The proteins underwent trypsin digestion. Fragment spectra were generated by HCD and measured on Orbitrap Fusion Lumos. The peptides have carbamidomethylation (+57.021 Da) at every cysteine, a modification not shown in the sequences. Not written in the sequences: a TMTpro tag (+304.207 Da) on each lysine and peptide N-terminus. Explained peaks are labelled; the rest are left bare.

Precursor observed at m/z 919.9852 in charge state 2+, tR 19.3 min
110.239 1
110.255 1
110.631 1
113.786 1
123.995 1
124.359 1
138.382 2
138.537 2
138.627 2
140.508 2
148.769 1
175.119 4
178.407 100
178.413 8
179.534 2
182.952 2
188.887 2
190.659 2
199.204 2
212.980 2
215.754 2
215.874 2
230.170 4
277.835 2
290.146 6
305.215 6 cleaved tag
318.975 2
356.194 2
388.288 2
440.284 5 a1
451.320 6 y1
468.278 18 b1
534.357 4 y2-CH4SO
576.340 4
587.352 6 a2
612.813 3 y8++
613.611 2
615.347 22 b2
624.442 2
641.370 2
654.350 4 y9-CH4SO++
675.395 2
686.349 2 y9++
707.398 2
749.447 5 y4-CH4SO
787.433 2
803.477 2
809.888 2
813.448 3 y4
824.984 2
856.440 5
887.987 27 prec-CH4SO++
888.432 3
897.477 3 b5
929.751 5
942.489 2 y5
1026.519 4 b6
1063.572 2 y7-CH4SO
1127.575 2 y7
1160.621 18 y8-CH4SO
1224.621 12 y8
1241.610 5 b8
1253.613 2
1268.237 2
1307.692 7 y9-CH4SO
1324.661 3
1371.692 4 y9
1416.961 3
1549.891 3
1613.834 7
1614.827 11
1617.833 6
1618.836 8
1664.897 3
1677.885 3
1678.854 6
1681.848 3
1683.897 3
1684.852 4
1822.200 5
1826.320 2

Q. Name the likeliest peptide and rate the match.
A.
1. YFPGQESQM(+15.99)K, probability 99%

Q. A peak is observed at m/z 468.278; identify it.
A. m/z 468.278 is labelled b1, which refers to the first residue (Y), charge 1+.

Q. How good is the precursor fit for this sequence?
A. theoretical_mz=919.9838; error=+1.6 ppm.

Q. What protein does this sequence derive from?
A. Transmembrane and ubiquitin-like domain-containing protein 2 (TMUB2, Q71RG4), residues 203 to 212.

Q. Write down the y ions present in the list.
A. y1, y4, y5, y7, y8 and y9.